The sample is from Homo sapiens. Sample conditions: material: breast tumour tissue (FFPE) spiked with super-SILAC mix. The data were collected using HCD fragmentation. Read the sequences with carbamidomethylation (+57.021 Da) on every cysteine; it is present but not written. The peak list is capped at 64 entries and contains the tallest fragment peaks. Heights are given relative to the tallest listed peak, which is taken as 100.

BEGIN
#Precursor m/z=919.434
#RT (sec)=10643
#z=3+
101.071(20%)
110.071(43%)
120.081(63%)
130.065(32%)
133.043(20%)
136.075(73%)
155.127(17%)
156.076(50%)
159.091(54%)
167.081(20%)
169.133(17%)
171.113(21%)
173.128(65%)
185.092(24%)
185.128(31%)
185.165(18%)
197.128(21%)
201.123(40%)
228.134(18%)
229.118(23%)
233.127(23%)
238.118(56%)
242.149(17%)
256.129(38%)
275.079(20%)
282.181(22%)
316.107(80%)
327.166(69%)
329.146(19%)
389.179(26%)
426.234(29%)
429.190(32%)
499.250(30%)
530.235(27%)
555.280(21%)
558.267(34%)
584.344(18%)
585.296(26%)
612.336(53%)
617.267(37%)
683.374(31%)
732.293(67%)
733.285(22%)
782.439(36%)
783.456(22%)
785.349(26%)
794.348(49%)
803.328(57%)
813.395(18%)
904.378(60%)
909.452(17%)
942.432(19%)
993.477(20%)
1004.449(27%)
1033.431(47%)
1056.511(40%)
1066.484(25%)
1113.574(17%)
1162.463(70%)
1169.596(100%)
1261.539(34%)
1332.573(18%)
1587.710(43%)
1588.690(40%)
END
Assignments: 110.071 -> H immonium, 133.043 -> C(cam) immonium, 156.076 -> y1, 167.081 -> internal-PS-H2O, 171.113 -> internal-LG, 185.092 -> internal-PS, 185.128 -> internal-IA, 201.123 -> internal-VE-CO, 228.134 -> internal-NI, 229.118 -> internal-VE, 238.118 -> internal-PSA-H2O, 242.149 -> internal-GIA, 256.129 -> internal-PSA, 275.079 -> internal-CN, 316.107 -> y2, 327.166 -> internal-PSAA, 329.146 -> b4, 426.234 -> internal-PSAAV, 429.190 -> y3, 499.250 -> b6, 530.235 -> y4, 555.280 -> internal-PSAAVE, 612.336 -> b7, 617.267 -> y5, 683.374 -> b8, 732.293 -> y6, 782.439 -> b9, 785.349 -> y15-H2O++, 794.348 -> y15++, 803.328 -> y7, 904.378 -> y8, 1033.431 -> y9, 1056.511 -> b11, 1162.463 -> y10, 1169.596 -> b12, 1261.539 -> y11, 1332.573 -> y12, 1587.710 -> y15
Peptide call: AAGELGIAVCNIPSAAVEETADSTICH
Est. probability: 99%
Mods: only the fixed ones | Calculated mass: 2755.2793 Da | Bond coverage: 19 of 26 | Observed mass: 2755.280 Da